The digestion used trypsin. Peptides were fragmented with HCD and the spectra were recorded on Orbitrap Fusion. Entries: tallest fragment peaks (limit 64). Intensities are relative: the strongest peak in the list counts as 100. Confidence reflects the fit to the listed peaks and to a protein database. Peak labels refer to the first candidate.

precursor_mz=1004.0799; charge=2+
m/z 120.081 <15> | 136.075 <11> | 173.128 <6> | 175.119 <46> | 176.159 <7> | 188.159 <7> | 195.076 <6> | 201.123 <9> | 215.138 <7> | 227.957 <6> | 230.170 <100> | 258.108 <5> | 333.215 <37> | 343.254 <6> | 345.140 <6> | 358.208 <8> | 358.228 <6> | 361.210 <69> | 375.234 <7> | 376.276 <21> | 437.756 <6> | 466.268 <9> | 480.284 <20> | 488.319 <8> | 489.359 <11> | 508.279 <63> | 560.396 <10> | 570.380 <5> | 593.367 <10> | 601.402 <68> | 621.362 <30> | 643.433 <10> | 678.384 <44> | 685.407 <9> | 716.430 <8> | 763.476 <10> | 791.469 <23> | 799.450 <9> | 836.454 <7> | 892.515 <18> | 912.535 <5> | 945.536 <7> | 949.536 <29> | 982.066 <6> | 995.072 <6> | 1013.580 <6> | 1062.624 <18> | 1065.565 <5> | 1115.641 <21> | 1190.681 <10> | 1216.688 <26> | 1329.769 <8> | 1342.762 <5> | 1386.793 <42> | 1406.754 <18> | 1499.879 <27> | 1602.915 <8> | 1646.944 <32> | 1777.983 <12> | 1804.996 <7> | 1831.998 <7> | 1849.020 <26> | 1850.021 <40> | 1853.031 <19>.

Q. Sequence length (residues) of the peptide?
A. The peptide has 16 residues.

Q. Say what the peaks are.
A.
y1 175.119
y3 375.234
y4 488.319
y5 601.402
y6 716.430
y8 945.536
y10 1115.641
y11 1216.688
y12 1329.769
y13 1386.793
y14 1499.879
y15 1646.944
b1 361.210
b2 508.279
b3 621.362
b4 678.384
b5 791.469
b6 892.515
b7 949.536
b8 1062.624
b9 1190.681
b11 1406.754
y3-17 358.208
a1 333.215
a2 480.284
a3 593.367
a5 763.476
prec-18^2 995.072
TV-28 internal 173.128
TV internal 201.123
LT internal 215.138
QTD internal 345.140
immonium F 120.081
cleaved tag 230.170

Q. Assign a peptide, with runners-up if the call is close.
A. [TMT6plex]-MFLGLTGLQTDILTVR
ID confidence: high

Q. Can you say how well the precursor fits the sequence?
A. The error is +0.8 ppm relative to the theoretical m/z of 1004.0791.

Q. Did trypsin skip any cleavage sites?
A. No missed sites.

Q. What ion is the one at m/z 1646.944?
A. At m/z 1646.944 the ion is y15, which denotes the last 15 residues (FLGLTGLQTDILTVR), charge 1+.

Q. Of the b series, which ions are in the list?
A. b1, b2, b3, b4, b5, b6, b7, b8, b9 and b11.